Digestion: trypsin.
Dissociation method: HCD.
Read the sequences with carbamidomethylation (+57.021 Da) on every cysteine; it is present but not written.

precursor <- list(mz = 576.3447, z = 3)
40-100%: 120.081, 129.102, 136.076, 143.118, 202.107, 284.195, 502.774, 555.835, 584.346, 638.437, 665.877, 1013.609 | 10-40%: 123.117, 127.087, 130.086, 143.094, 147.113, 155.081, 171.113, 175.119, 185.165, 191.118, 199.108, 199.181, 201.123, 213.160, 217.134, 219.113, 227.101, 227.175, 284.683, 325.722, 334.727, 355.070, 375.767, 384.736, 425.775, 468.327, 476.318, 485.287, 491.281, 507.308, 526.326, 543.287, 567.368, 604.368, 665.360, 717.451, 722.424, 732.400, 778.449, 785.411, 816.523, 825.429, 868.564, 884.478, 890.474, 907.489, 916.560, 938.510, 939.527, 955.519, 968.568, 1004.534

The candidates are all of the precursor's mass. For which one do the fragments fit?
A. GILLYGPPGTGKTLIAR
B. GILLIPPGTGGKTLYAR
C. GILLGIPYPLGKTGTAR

The answer is A.

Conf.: 99%
Marked peaks: 555.835 -> y11^2; 136.076 -> imm. Y; 1013.609 -> y10; 284.195 -> b3; 584.346 -> y12^2; 665.877 -> y13^2; 143.118 -> a2; 171.113 -> b2; 175.119 -> y1; 507.308 -> y10^2; 722.424 -> y14^2; 916.560 -> y9
Looks chimeric with: RVIVIGIGNSGGDLAVEISHTAK, charge 4, m/z 577.32; its peaks: 147.113 -> y1; 468.327 -> b4; 543.287 -> y5; 638.437 -> b6; 785.411 -> y7; 884.478 -> y8; 955.519 -> y9